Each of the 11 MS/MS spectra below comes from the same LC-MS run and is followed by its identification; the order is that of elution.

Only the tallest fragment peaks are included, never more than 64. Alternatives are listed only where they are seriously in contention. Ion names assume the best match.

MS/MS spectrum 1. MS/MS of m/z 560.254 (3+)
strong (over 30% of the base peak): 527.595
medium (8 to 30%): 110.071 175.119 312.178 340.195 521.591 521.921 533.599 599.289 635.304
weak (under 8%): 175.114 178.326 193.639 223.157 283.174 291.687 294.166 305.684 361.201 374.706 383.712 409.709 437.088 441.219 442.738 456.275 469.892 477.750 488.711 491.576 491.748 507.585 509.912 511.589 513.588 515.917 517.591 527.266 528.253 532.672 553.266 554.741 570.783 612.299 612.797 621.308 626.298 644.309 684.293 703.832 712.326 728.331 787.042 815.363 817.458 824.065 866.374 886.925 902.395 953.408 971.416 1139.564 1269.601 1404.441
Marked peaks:
110.071: imm(H)
175.119: y1
193.639: b1 2+
294.166: y2-H2O
305.684: b3 2+
312.178: y2
340.195: b4-H3PO4 2+
383.712: b5-H3PO4 2+
441.219: y3
456.275: b2-NH3
491.748: b7-H3PO4 2+
527.266: b8-H3PO4 2+
527.595: precursor-H3PO4 3+
528.253: y4
554.741: y10-H3PO4 2+
570.783: b9-H3PO4 2+
599.289: y5
635.304: b10-H3PO4 2+
684.293: b10 2+
703.832: b11-H3PO4 2+
728.331: y6
815.363: y7
902.395: y8
971.416: y9-H3PO4
1269.601: b10-H3PO4
ID: [TMT6plex]-RSHS[Phospho]SSEASEHR, probability 0.98
Calculated mass: 1677.7423 Da
Intensity explained: 64%
Cleavages seen: 10 of 11

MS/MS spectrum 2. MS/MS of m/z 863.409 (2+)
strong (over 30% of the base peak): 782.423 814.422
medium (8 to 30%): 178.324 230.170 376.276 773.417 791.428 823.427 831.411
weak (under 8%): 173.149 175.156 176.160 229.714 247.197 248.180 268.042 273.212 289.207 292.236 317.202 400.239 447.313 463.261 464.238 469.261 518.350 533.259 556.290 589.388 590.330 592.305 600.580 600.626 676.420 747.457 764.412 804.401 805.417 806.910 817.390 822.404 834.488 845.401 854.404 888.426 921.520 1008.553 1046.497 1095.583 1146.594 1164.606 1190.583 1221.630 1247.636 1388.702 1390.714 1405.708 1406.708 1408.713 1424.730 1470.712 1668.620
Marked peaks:
230.170: tag ion
289.207: a1
317.202: b1
376.276: y1
400.239: b2-CH4SO
447.313: y2
464.238: b2
518.350: y3
533.259: b3-H3PO4
589.388: y4
676.420: y5
747.457: y6
814.422: precursor-H3PO4 2+
831.411: precursor-CH4SO 2+
834.488: y7
854.404: precursor-H2O 2+
921.520: y8
1008.553: y9
1095.583: y10
1164.606: y11-H3PO4
ID: [TMT6plex]-SM[Oxidation]S[Phospho]SSSSASAAAK[TMT6plex], probability 0.98
Calculated mass: 1724.8058 Da
Intensity explained: 40%
Cleavages seen: 12 of 12

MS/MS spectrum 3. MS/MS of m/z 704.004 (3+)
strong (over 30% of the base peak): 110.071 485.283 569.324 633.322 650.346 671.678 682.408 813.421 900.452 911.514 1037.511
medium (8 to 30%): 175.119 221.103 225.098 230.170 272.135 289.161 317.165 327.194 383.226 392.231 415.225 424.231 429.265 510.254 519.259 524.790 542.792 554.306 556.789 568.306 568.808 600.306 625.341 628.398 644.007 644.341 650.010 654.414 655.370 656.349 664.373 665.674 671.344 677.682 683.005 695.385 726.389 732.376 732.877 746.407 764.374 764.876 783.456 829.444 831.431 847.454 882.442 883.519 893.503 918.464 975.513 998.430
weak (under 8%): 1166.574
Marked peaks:
110.071: imm(H)
175.119: y1
225.098: HS internal
230.170: tag ion
272.135: y2-NH3
289.161: y2
429.265: b3
485.283: y4
519.259: y10-H3PO4 2+
554.306: y5-H3PO4
556.789: b9 2+
569.324: b5-CH4SO
600.306: b10 2+
625.341: y6-H3PO4
633.322: b5
671.344: precursor-H3PO4 3+
682.408: b6-CH4SO
726.389: y7-H3PO4
746.407: b6
764.374: b14-H3PO4 2+
764.876: b14-H3PO4 2+ isotope
783.456: b7-CH4SO
813.421: y8-H3PO4
829.444: b7-H2O
847.454: b7
900.452: y9-H3PO4
911.514: b8-CH4SO
975.513: b8
998.430: y9
1037.511: y10-H3PO4
ID: [TMT6plex]-AGAGM[Oxidation]ITQHSSTAS[Phospho]PVNR, probability 0.99
Calculated mass: 2108.9877 Da
Intensity explained: 62%
Cleavages seen: 10 of 17

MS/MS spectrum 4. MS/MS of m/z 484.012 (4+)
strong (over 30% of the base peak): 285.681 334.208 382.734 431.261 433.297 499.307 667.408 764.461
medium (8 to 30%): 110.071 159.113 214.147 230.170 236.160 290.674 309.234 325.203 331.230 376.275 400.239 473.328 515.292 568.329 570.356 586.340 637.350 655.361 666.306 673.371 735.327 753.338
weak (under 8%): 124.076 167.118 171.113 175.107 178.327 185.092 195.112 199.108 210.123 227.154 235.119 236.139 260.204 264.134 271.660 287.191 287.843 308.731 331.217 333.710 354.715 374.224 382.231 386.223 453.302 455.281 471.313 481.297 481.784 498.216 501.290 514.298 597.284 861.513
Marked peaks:
110.071: imm(H)
167.118: PP-CO internal
171.113: TP-CO internal
195.112: PP internal
199.108: TP internal
230.170: tag ion
235.119: PH internal
285.681: y3 2+
287.843: y6 3+
331.217: b1
334.208: y4 2+
374.224: y5-NH3 2+
376.275: y1
382.734: y5 2+
400.239: b2-H3PO4
431.261: y6 2+
433.297: y2
481.784: y7 2+
498.216: b2
499.307: b3-H3PO4
570.356: y3
586.340: b4-H3PO4
597.284: b3
666.306: b4-H2O
667.408: y4
673.371: b5-H3PO4
753.338: b5-H2O
764.461: y5
861.513: y6
ID: [TMT6plex]-TS[Phospho]VSSVTTPPPHGK[TMT6plex], probability 0.95
Calculated mass: 1932.0123 Da
Intensity explained: 70%
Cleavages seen: 10 of 13

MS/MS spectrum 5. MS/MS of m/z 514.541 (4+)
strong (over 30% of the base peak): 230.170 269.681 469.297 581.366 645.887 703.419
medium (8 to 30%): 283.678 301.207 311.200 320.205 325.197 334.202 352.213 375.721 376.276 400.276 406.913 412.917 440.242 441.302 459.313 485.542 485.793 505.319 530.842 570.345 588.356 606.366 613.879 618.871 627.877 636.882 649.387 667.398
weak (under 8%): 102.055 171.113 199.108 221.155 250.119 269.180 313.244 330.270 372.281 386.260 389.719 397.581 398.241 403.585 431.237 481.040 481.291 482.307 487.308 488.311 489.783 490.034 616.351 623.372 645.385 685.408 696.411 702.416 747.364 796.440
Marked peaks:
102.055: imm(E)
171.113: PT-CO internal
199.108: PT internal
230.170: tag ion
301.207: b1
352.213: y4 2+
372.281: a2
376.276: y1
400.276: b2
441.302: TK[TMT6plex]-H2O internal
459.313: TK[TMT6plex] internal
469.297: b3-H3PO4
487.308: y2-H2O
505.319: y2
530.842: y5 2+
581.366: y6 2+
588.356: y3-H2O
606.366: y3
627.877: b8-H3PO4 2+
636.882: y7-H2O 2+
645.887: y7 2+
667.398: b5-H3PO4
685.408: y4-H2O
696.411: y8 2+
703.419: y4
747.364: b5-H2O
796.440: b6-H3PO4
ID: [TMT6plex]-AVS[Phospho]PTETK[TMT6plex]PTEK[TMT6plex], probability 0.99
Calculated mass: 2054.1269 Da
Intensity explained: 57%
Cleavages seen: 10 of 11

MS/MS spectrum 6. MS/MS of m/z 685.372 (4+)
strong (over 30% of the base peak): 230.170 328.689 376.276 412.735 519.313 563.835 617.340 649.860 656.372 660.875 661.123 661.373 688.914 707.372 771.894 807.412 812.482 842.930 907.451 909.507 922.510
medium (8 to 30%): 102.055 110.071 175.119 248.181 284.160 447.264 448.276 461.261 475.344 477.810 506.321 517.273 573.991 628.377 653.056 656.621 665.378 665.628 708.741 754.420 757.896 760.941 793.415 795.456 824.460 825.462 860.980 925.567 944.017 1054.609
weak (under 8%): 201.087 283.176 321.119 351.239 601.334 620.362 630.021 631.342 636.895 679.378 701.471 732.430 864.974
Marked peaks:
110.071: imm(H)
175.119: y1
230.170: tag ion
328.689: b4 2+
412.735: b6-H3PO4 2+
448.276: b2
461.261: b7-H3PO4 2+
519.313: b3
573.991: y16 3+
628.377: a4
656.372: b4
660.875: precursor-H3PO4 4+
661.123: precursor-H3PO4 4+ isotope
661.373: precursor-H3PO4 4+ 2nd isotope
688.914: y12 2+
732.430: y13 2+
754.420: y8
760.941: y14 2+
824.460: b6-H3PO4
825.462: y9
922.510: y10
ID: [TMT6plex]-FAAHVS[Phospho]PAQGSPK[TMT6plex]PAPAASPGVR, probability 0.99
Calculated mass: 2737.4471 Da
Intensity explained: 42%
Cleavages seen: 11 of 22

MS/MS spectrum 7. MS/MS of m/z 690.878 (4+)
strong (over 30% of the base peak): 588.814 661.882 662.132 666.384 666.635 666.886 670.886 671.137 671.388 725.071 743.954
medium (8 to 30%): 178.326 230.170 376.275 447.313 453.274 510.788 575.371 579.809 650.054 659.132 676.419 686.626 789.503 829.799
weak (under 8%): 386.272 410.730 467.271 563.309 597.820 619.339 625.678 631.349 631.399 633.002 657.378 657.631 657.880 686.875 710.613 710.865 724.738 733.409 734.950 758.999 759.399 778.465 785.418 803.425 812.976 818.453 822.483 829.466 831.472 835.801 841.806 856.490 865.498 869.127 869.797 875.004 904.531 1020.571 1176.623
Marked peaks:
230.170: tag ion
376.275: y1
386.272: b1
410.730: b5 2+
447.313: y2
467.271: b6 2+
510.788: b7 2+
575.371: y3
588.814: b9-H3PO4 2+
631.399: y7 2+
666.384: precursor-H3PO4 4+
666.635: precursor-H3PO4 4+ isotope
666.886: precursor-H3PO4 4+ 2nd isotope
676.419: y4
686.626: precursor-NH3 4+
686.875: precursor-NH3 4+ isotope
734.950: y9-H2O 2+
743.954: y9 2+
778.465: y10-H3PO4 2+
789.503: y5
803.425: b5-NH3
818.453: y10-H2O 2+
865.498: y12-H3PO4 2+
904.531: y6
1020.571: b7
1176.623: b9-H3PO4
ID: [TMT6plex]-RYPSSISSS[Phospho]PQK[TMT6plex]DLTQAK[TMT6plex], probability 0.95
Calculated mass: 2759.4827 Da
Intensity explained: 52%
Cleavages seen: 12 of 17

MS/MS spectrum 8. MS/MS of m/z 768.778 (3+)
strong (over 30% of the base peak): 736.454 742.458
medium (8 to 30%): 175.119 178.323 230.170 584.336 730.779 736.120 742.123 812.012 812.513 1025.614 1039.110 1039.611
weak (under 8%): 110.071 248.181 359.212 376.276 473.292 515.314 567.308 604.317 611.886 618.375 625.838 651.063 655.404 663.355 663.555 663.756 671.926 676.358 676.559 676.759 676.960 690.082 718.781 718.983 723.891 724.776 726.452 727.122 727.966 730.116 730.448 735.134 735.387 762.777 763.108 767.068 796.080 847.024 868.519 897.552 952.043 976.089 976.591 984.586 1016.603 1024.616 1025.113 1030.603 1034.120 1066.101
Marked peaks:
175.119: y1
230.170: tag ion
359.212: b1
515.314: b2
584.336: b3-H3PO4
611.886: b7-H3PO4 2+
655.404: b8-H3PO4 2+
727.966: y11 2+
736.120: precursor-H3PO4 3+
762.777: precursor-H2O 3+
763.108: precursor-NH3 3+
812.012: y13 2+
897.552: y8
984.586: y9
ID: [TMT6plex]-ERS[Phospho]PALK[TMT6plex]SPLQSVVVR, probability 0.90
Calculated mass: 2303.3132 Da
Intensity explained: 20%
Cleavages seen: 7 of 15

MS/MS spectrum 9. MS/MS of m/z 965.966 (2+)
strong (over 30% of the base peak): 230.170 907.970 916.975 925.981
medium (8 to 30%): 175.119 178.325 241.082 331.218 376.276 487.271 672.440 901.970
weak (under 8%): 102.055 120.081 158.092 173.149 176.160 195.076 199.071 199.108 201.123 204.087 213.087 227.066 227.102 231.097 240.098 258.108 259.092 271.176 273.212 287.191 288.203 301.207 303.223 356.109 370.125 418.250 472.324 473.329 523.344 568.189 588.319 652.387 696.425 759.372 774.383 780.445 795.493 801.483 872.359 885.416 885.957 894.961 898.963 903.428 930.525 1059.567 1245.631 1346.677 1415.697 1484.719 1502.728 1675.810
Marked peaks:
102.055: imm(E)
158.092: y1-NH3
175.119: y1
230.170: tag ion
271.176: y2-NH3
288.203: y2
303.223: a1
331.218: b1
418.250: b2
472.324: y4
487.271: b3-H3PO4
588.319: b4-H3PO4
672.440: y6
774.383: b6-H3PO4
801.483: y7
872.359: b6
903.428: b7-H3PO4
916.975: precursor-H3PO4 2+
930.525: y8
1059.567: y9
1245.631: y11
1346.677: y12
1415.697: y13-H3PO4
1502.728: y14-H3PO4
ID: [TMT6plex]-TSS[Phospho]TGEEEESLAILR, probability 0.95
Calculated mass: 1929.9135 Da
Intensity explained: 47%
Cleavages seen: 11 of 14

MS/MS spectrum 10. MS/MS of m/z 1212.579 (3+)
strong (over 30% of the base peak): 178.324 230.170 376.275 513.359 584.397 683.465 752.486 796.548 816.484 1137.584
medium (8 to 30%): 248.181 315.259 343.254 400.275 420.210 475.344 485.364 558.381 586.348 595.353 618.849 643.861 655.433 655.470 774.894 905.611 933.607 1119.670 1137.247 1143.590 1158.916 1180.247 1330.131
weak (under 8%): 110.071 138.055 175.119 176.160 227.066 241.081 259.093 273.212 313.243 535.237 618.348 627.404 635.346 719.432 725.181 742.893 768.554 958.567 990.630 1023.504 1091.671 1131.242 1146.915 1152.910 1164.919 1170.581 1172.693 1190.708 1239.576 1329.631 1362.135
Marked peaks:
110.071: imm(H)
230.170: tag ion
315.259: a1
343.254: b1
376.275: y1
400.275: b2
475.344: y2
485.364: a3
513.359: b3
558.381: y3-CH4SO
584.397: b4
618.348: y9-H3PO4 2+
618.849: y9-H3PO4 2+ isotope
655.433: y4-CH4SO
655.470: a5
683.465: b5
719.432: y4
752.486: y5-CH4SO
768.554: a6
796.548: b6
816.484: y5
905.611: a7
933.607: b7
990.630: b8
1091.671: a9
1119.670: b9
1172.693: b10-H2O
1190.708: b10
ID: [TMT6plex]-LGLAVIHGEAQC[Methylthio]TELDM[Oxidation]DDGRHS[Phospho]PPM[Oxidation]VK[TMT6plex], probability 0.95
Calculated mass: 3634.7059 Da
Intensity explained: 66%
Cleavages seen: 14 of 27

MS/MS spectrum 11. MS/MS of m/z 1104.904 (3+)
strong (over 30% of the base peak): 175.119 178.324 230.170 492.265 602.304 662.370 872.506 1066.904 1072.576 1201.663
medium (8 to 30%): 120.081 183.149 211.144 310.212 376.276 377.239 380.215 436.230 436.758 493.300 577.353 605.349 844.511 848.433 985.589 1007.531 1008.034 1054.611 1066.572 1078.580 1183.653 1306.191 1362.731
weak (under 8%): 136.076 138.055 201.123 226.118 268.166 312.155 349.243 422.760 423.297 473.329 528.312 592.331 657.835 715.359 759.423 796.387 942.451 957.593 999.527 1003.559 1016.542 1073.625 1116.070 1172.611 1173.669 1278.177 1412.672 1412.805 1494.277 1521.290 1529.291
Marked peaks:
120.081: imm(F)
136.076: imm(Y)
175.119: y1
183.149: PL-CO internal
201.123: LS internal
211.144: PL internal
230.170: tag ion
268.166: LGP internal
310.212: PLV internal
349.243: a1
377.239: b1
423.297: PLVL internal
436.230: y3
492.265: b2
577.353: a3
602.304: y5-H3PO4
605.349: b3
657.835: y11-H3PO4 2+
662.370: b4
759.423: b5
796.387: y13-H3PO4 2+
844.511: a6
872.506: b6
942.451: y15-H2O 2+
957.593: a7
985.589: b7
1007.531: y17-H3PO4 2+
1008.034: y17-H3PO4 2+ isotope
1054.611: b8-H2O
1173.669: a9
1183.653: b9-H2O
1201.663: b9
ID: [TMT6plex]-FDLGPLLSEPLVLYNQNLSNRPS[Phospho]FNR, probability 0.98
Calculated mass: 3311.6907 Da
Intensity explained: 63%
Cleavages seen: 10 of 25

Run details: Derived from Mus musculus. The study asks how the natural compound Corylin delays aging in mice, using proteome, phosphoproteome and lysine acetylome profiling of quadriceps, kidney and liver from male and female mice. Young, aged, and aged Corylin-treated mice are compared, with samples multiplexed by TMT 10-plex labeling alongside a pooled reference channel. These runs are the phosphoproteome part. Recorded for this sample: strain: C57BL/6J; material: quadriceps muscle; extract: TiO2 phosphopeptide enrichment (acetyl-lysine flow-through); sex: male; mixed groups: young, aged, aged + Corylin, pooled reference. Proteins were digested with trypsin. The instrument in this experiment was Orbitrap Fusion Lumos.